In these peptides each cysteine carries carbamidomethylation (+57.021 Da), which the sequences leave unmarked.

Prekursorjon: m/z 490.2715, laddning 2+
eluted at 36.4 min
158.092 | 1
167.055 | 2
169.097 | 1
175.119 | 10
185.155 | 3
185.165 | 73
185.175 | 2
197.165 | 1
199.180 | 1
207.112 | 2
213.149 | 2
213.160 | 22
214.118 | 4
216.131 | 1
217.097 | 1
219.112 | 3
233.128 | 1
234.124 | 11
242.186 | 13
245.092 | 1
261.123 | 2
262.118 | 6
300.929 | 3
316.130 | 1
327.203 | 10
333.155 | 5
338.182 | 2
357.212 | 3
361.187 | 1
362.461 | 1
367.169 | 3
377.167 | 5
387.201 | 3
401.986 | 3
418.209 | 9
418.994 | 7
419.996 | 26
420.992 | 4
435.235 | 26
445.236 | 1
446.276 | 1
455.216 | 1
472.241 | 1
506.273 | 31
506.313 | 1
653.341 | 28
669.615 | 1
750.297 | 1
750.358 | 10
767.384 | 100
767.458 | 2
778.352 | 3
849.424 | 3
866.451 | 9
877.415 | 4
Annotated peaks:
- 158.092: y1-17
- 169.097: internal AP
- 175.119: y1
- 185.165: a2
- 213.160: b2
- 214.118: internal VN
- 219.112: internal FA
- 233.128: internal PY-28
- 234.124: internal NF-28
- 261.123: internal PY
- 262.118: internal NF
- 327.203: b3
- 333.155: internal NFA
- 338.182: y2
- 361.187: internal VNF
- 418.209: y3-17
- 435.235: y3
- 506.273: y4
- 653.341: y5
- 750.358: y6-17
- 767.384: y6
- 849.424: y7-17
- 866.451: y7
ID: LVNFAPYR
Match probability: 0.99
Elemental formula: C47H70N12O11
Bonds covered: 7 of 7
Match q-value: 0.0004
Measured neutral mass: 978.528 Da

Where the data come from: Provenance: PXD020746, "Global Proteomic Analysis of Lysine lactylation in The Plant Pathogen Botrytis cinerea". Sample conditions: organism: Botrytis cinerea; strain: B05.10; material: mycelium; genotype: wild type; medium: YEPD; extract: anti-lactyllysine enriched tryptic peptides. Proteolytic enzyme: trypsin. The instrument in this experiment was Q Exactive HF; ions were fragmented by HCD.